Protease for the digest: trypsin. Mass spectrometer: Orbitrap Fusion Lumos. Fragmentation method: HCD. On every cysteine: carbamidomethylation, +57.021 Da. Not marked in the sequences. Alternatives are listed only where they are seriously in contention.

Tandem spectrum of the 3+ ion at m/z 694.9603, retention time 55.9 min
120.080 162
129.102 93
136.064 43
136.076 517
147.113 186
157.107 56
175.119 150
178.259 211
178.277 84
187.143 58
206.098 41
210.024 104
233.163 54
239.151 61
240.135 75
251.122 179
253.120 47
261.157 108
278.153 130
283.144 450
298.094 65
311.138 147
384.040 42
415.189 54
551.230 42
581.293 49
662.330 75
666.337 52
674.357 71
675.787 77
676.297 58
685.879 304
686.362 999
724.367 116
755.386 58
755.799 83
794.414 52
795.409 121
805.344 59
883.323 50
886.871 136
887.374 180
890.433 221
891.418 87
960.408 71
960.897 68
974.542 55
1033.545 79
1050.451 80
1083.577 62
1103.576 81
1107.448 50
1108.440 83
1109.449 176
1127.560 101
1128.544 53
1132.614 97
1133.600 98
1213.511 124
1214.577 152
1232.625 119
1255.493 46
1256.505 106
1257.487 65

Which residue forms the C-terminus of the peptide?
Lysine, written K.

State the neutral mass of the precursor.
2081.859 Da, found by subtracting 1.00728 from the m/z and multiplying the difference by 3.

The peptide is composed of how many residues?
A total of 16 residues.

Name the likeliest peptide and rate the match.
{"YFYVCHYCPMGNNVMK": "99%"}

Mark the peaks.
120.080 imm(F), 129.102 y1-H2O, 136.076 imm(Y), 147.113 y1, 278.153 y2, 283.144 a2, 311.138 b2, 662.330 y6, 675.787 y11++, 755.799 y12++, 805.344 y13++, 886.871 y14++, 887.374 y14++ isotope, 890.433 y8, 960.408 y15++, 1050.451 y9, 1213.511 y10

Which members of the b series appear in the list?
b2.

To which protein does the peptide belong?
Cysteine-rich secretory protein 2 (Crisp2, P16563), residues 163 to 178.

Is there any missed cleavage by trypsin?
It has none.

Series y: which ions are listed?
y1, y2, y6, y8, y9, y10, y11, y12, y13, y14 and y15.